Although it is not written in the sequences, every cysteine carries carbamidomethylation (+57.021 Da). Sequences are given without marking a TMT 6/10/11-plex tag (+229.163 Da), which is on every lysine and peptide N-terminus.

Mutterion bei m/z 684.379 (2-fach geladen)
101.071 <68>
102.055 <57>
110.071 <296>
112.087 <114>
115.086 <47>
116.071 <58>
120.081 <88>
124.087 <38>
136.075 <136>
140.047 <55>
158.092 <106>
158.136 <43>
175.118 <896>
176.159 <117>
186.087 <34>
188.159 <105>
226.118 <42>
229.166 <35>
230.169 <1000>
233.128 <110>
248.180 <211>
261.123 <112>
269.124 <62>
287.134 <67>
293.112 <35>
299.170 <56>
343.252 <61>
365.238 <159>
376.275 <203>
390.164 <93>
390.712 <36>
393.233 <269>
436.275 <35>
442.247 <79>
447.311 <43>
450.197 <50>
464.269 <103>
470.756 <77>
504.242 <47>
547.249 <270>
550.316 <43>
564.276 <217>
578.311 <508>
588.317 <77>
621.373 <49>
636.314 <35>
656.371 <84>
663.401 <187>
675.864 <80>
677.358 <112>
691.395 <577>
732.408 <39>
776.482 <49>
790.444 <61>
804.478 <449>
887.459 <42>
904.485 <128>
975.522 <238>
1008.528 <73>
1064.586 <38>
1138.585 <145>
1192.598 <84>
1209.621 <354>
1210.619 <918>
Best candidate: YANILPYER (confidence 0.99)
Mods: only the fixed ones
Molecular formula: C61[13C]4H99N14[15N]O17
Protein match: Protein-tyrosine-phosphatase (NEMVEDRAFT_v1g96888, A7RXI9)
Location: 342-350
Species: Nematostella vectensis
Order taken from the database: P6-Y7
Fragment matches:
175.12  y1+
564.28  y4+
677.36  y5+
790.44  y6+
904.49  y7+
975.52  y8+
393.23  b1+
464.27  b2+
578.31  b3+
691.40  b4+
804.48  b5+
1064.59  b7+
158.09  y1-NH3+
287.13  y2-NH3+
450.20  y3-NH3+
547.25  y4-NH3+
887.46  y7-NH3+
365.24  a1+
436.28  a2+
550.32  a3+
663.40  a4+
776.48  a5+
675.86  parent-NH3++
186.09  internal AN
233.13  internal PY-CO
261.12  internal PY
293.11  internal YE
299.17  internal ANI
390.16  internal PYE
102.06  immonium E
112.09  immonium R-NH3
136.08  immonium Y
230.17  intact tag

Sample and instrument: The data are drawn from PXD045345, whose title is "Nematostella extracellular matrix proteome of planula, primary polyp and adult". The material is from Nematostella vectensis. Sample details: material: decellularized mesoglea (extracellular matrix). Protein cleavage by trypsin. Note that the instrument was Q Exactive.